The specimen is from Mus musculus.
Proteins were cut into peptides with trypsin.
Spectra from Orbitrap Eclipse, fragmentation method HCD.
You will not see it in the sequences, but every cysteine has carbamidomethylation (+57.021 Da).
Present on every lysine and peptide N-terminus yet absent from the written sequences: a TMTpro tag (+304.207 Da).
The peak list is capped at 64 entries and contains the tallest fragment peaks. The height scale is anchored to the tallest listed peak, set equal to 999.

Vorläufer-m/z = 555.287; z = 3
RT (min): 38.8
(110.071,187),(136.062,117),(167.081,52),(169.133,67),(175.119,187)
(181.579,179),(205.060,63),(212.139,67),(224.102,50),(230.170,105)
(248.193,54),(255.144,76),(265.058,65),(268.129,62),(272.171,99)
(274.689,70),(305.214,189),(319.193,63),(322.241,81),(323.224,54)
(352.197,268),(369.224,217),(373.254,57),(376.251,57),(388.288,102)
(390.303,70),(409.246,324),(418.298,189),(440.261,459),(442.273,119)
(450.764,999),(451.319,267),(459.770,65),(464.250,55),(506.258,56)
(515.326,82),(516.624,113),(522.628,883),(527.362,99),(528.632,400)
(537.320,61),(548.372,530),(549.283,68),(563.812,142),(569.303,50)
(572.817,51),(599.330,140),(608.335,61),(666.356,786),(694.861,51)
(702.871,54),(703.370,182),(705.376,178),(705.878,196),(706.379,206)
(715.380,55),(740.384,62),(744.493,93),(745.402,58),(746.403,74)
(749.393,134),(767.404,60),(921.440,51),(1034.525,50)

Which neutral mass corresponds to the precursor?
1662.839 Da, from (m/z − 1.00728) × 3.

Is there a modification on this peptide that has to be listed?
Yes, it has phosphorylation on T6.

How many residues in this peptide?
It has 12 residues.

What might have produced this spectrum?
ARLGDT(+79.97)PEAPPR 0.99

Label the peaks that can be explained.
y1 = 175.12, y2-NH3 = 255.14, y2 = 272.17, intact tag = 305.21, b3²⁺ = 323.22, y3-NH3 = 352.20, y3 = 369.22, b1 = 376.25, b5²⁺ = 409.25, y4 = 440.26, b6-H3PO4²⁺ = 450.76, b2-NH3 = 515.33, parent-H3PO4³⁺ = 522.63, parent-H2O³⁺ = 549.28, b8-H3PO4²⁺ = 563.81, y5 = 569.30, b9-H3PO4²⁺ = 599.33, y6 = 666.36, y7-H3PO4 = 749.39, y9-H3PO4 = 921.44, y10-H3PO4 = 1034.53

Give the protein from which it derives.
EH domain-binding protein 1-like protein 1 (Ehbp1l1, Q99MS7), residues 443 to 454.

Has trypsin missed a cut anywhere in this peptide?
1 (after R2).